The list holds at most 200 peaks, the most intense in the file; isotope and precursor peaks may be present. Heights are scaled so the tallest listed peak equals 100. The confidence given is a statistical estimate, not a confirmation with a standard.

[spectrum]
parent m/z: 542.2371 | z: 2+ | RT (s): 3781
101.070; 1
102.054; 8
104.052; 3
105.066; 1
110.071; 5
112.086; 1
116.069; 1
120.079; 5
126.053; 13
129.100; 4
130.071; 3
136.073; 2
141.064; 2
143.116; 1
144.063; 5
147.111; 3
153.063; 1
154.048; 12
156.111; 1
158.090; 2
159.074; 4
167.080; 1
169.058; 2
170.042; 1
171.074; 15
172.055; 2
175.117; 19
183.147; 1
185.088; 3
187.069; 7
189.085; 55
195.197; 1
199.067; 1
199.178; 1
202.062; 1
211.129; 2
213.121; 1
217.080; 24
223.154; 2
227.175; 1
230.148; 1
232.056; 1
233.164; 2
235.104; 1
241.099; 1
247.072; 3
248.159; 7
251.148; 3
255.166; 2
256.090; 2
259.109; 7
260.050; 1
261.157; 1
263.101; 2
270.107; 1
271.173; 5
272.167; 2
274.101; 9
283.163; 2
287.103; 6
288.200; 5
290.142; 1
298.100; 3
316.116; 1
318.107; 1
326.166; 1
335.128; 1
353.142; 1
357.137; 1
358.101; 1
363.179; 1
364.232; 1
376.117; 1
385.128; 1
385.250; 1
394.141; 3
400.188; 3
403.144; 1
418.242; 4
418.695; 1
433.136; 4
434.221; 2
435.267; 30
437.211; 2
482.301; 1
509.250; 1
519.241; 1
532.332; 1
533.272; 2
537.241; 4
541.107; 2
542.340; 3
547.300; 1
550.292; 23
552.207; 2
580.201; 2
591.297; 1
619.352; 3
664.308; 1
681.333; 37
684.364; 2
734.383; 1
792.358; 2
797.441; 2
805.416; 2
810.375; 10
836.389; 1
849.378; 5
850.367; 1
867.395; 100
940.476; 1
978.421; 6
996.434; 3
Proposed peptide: SEGEMDFLR - 0.99
Mods: none
Elemental formula: C45H70N12O17S
Calculated monoisotopic mass: 1082.4703 Da
Explained intensity: 70%
Organism: Mus musculus
Observed mass: 1082.460 Da
Residues the ladder does not order: none
Fragment assignments:
102.054 → imm(E)
104.052 → imm(M)
112.086 → imm(R-17)
120.079 → imm(F)
158.090 → y1-17
159.074 → int EG-28
169.058 → int EG-18
175.117 → y1
187.069 → int EG
189.085 → a2
199.067 → b2-18
217.080 → b2
233.164 → int FL-28
235.104 → int DF-28
247.072 → int MD
256.090 → b3-18
261.157 → int FL
263.101 → int DF
271.173 → y2-17
274.101 → b3
288.200 → y2
318.107 → int GEM
385.128 → b4-18
394.141 → int MDF
403.144 → b4
418.242 → y3-17
433.136 → int GEMD
435.267 → y3
533.272 → y4-17
550.292 → y4
664.308 → y5-17
681.333 → y5
792.358 → y6-18
810.375 → y6
849.378 → y7-18
850.367 → y7-17
867.395 → y7
978.421 → y8-18
996.434 → y8

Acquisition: organism=Mus musculus. Experimental condition: strain: NB2a neuroblastoma cell line; material: cell lysate. Digested with trypsin.